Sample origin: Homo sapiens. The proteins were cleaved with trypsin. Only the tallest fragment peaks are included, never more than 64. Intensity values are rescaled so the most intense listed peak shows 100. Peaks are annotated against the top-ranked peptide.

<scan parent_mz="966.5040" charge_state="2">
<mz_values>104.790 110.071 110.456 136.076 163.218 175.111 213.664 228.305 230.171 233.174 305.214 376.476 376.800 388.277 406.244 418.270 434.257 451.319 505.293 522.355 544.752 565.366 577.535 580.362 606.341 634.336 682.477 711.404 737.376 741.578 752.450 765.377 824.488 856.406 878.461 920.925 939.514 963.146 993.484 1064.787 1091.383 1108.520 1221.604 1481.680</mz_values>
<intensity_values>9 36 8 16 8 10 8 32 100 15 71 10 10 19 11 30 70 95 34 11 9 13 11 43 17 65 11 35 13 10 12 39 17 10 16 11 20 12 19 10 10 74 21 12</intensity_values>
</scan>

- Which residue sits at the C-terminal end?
  K, lysine.

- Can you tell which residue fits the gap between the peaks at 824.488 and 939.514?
  The step is 115.026; aspartate (D) has residue mass 115.027 and matches it.

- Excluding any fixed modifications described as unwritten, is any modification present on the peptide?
  Yes. Mods: a TMTpro tag on the N-terminus, deamidation on Q1 and a TMTpro tag on K11.

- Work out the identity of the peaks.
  [(451.319, "y1+"), (580.362, "y2+"), (711.404, "y3+"), (824.488, "y4+"), (939.514, "y5+"), (434.257, "b1+"), (505.293, "b2+"), (634.336, "b3+"), (765.377, "b4+"), (878.461, "b5+"), (993.484, "b6+"), (1108.520, "b7+"), (1221.604, "b8+"), (1481.680, "b10+"), (606.341, "a3+"), (305.214, "whole tag")]

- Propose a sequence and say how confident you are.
  (+304.21)-Q(+0.98)AEMLDDLMEK(+304.21)
ID confidence: 99%